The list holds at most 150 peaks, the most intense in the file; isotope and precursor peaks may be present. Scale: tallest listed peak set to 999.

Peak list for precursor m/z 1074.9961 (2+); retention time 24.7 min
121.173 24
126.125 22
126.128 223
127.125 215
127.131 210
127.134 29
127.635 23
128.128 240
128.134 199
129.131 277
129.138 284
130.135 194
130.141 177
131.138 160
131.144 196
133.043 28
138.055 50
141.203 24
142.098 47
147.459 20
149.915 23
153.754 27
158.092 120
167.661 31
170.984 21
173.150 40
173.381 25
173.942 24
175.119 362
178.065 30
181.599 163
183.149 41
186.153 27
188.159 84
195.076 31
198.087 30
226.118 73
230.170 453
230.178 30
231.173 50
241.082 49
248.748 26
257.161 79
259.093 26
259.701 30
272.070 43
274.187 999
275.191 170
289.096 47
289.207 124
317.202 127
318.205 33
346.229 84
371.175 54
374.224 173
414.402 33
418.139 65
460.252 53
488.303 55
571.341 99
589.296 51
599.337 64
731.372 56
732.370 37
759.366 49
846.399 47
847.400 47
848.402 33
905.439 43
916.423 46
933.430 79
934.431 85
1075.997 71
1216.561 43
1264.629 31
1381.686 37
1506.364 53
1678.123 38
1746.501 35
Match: [TMT6plex]-SGPQC[Carbamidomethyl]SSPIC[Carbamidomethyl]QEEADVR (firm)
Explained intensity: 83%
Cleavages seen: 10 of 16
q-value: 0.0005
Source protein: Palmdelphin (Palmd, Q4KM62)
Organism: Rattus norvegicus
Neutral mass: 2147.978 Da
Order taken from the database: P3-Q4, P8-E12, A14-D15
What each peak is: reporter ion at 126.125 | reporter ion at 126.128 | reporter ion at 127.125 | reporter ion at 127.131 | reporter ion at 127.134 | reporter ion at 128.128 | reporter ion at 128.134 | reporter ion at 129.131 | reporter ion at 129.138 | reporter ion at 130.135 | reporter ion at 130.141 | reporter ion at 131.138 | reporter ion at 131.144 | immonium C(cam) at 133.043 | y1-NH3 at 158.092 | y1 at 175.119 | int. PQ at 226.118 | intact tag at 230.170 | intact tag M+1 at 231.173 | int. EE-H2O at 241.082 | y2-NH3 at 257.161 | int. EE at 259.093 | y2 at 274.187 | y2 M+1 at 275.191 | int. QC[Carbamidomethyl] at 289.096 | a1 at 289.207 | b1 at 317.202 | b1 M+1 at 318.205 | a2 at 346.229 | int. PIC[Carbamidomethyl] at 371.175 | b2 at 374.224 | int. C[Carbamidomethyl]QE at 418.139 | y4 at 460.252 | a4 at 571.341 | y5 at 589.296 | b4 at 599.337 | a5 at 731.372 | a5 M+1 at 732.370 | b5 at 759.366 | b6 at 846.399 | b6 M+1 at 847.400 | b6 M+2 at 848.402 | a7 at 905.439 | b7 at 933.430 | b7 M+1 at 934.431 | y10 at 1216.561

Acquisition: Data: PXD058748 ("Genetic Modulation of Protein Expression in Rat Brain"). The biological source of the sample is Rattus norvegicus. The protease used was trypsin. Setup: Orbitrap Fusion, HCD.